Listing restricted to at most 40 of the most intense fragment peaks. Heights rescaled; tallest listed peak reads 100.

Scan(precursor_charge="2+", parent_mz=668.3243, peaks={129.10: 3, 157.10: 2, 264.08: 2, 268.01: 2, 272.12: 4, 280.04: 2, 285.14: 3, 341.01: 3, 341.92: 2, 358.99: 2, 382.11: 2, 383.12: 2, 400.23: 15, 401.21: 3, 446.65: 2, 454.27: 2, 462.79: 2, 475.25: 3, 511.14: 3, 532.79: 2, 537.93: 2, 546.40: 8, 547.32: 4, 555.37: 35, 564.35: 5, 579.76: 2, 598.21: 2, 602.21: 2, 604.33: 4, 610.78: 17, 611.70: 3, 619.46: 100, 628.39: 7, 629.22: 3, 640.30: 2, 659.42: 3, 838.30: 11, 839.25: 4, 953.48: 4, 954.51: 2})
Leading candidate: no confident match
Neutral mass: 1334.634 Da

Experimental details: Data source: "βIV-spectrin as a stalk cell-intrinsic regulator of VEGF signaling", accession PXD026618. Sample origin: Mus musculus. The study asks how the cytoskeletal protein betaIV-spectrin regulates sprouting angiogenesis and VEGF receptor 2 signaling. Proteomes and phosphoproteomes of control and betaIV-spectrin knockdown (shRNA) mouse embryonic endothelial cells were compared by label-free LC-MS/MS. Sample details: material: endothelial cells; extract: phosphopeptide enrichment, Fe-NTA. Instrument = Orbitrap Fusion Lumos. The fragment scans are low resolution (about ±0.5 m/z).